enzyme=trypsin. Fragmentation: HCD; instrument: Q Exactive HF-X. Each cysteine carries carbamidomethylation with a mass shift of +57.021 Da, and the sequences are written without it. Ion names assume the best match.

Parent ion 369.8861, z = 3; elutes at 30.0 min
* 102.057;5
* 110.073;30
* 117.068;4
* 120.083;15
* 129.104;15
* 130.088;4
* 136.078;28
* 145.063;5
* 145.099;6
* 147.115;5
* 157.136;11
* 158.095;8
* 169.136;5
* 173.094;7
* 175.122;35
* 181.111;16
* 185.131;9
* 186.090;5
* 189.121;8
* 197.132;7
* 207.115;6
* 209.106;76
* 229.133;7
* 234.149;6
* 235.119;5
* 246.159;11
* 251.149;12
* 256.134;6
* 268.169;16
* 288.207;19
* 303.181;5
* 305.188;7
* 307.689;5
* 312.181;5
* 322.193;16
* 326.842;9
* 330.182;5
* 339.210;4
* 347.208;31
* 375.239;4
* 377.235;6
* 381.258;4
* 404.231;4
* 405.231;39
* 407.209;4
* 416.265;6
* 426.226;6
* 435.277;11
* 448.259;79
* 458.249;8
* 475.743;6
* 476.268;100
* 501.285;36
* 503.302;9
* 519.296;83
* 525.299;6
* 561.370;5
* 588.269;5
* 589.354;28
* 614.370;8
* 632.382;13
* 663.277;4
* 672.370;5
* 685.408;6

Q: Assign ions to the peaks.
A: 175.122: y1 +R, 246.159: y2 +A, 347.208: y3 +T, 448.259: y4 +T, 519.296: y5 +A, 632.382: y6 +L, 268.169: y8^3 +VA, 209.106: b2 +HA, 405.231: b4 +PV, 476.268: b5 +A, 589.354: b6 +L, 158.095: y1-NH3, 229.133: y2-NH3, 330.182: y3-NH3, 501.285: y5-H2O, 251.149: y5-H2O^2, 614.370: y6-H2O, 307.689: y6-H2O^2, 685.408: y7-H2O, 181.111: a2, 377.235: a4, 145.099: int AT-CO, 157.136: int AL-CO, 169.136: int PV-CO, 173.094: int AT, 185.131: int AL, 197.132: int PV, 339.210: int APVA, 381.258: int PVAL, 110.073: Imm-H

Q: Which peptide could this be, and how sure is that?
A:
* HAPVALATTAR [very strong]